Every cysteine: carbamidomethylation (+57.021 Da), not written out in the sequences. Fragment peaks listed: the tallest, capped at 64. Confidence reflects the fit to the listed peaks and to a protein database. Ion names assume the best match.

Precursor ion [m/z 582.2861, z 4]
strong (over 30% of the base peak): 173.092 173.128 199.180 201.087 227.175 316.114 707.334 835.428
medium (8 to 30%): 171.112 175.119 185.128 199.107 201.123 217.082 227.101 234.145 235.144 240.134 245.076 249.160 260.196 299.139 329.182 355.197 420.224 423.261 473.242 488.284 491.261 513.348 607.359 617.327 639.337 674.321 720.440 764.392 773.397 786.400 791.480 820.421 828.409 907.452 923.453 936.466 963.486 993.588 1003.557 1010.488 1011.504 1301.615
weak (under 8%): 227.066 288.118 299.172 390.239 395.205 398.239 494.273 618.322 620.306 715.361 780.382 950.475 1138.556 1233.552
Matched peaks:
mz,ion
199.180,a2
227.175,b2
260.196,y2
316.114,AED internal
355.197,PEK internal
420.224,KYQ internal
423.261,y3
639.337,y5
715.361,y11^2
786.400,y6
828.409,y13^2
923.453,y7
1010.488,y8
1138.556,y9
1301.615,y10
Putative IDs:
* ILAEDEPEKYQSHFSEYIK (99%)
Modified residues: none
Formula: C106H156N24O35
Monoisotopic mass: 2325.1165 Da
Precursor mass error: -0.5 ppm
Bonds covered: 11 of 18
Residues the ladder does not order: A3-E6, P7-E8, S15-E16, I18-K19
Further peaks fit a co-eluting peptide: AVTTAILVGYR [z=2] - b2 171.112, y1 175.119, y3 395.205, y4 494.273, y5 607.359, y6 720.440, y7 791.480

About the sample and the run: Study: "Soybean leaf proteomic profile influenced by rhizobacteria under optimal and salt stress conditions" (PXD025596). Sample source (organism): Glycine max. Sample details: material: leaf; setting: growth chamber, vermiculite; time: 28 days after planting. Digest: trypsin. Run on Q Exactive HF.